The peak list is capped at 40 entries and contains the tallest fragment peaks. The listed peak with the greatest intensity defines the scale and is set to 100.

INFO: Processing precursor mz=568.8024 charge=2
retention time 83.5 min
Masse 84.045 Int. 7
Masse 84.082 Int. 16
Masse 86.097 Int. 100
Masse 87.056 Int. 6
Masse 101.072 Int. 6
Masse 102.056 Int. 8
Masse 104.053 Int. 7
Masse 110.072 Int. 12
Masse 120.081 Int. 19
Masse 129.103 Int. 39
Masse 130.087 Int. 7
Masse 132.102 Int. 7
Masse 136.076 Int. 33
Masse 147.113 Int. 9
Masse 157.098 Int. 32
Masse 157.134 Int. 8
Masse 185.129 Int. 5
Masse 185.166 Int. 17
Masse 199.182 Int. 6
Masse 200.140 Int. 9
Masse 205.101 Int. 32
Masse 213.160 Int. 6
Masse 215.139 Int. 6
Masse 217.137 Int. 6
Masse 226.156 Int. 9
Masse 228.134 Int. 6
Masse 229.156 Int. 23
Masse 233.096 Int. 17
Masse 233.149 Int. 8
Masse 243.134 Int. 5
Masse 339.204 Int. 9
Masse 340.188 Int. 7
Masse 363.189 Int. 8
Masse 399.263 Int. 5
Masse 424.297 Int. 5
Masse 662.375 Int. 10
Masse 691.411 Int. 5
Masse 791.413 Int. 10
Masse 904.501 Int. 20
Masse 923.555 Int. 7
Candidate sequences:
* TMLESIVSEK 0.99
Modified residues: none | Formula: C48H85N11O18S | Monoisotopic mass: 1135.5795 Da | Error: +9.5 ppm | Bond coverage: 5 of 9 | Species: Nematostella vectensis
Ion assignments: Imm-L/I (86.097); y1-H2O (129.103); a2 (205.101); y8 (904.501); b2 (233.096); Imm-K-NH3 (84.082); y7 (791.413); y6 (662.375); y1 (147.113); Imm-E (102.056); y3 (363.189); Imm-E-H2O (84.045); y1-NH3 (130.087); Imm-M (104.053)

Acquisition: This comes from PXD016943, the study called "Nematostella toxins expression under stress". The sample material stems from Nematostella vectensis. Recorded for this sample: material: whole polyps (3 females pooled); strain: North Carolina population; treatment: control (20 °C, normal conditions). The proteins were cleaved with trypsin. Precursors were fragmented using HCD; instrument: Q Exactive.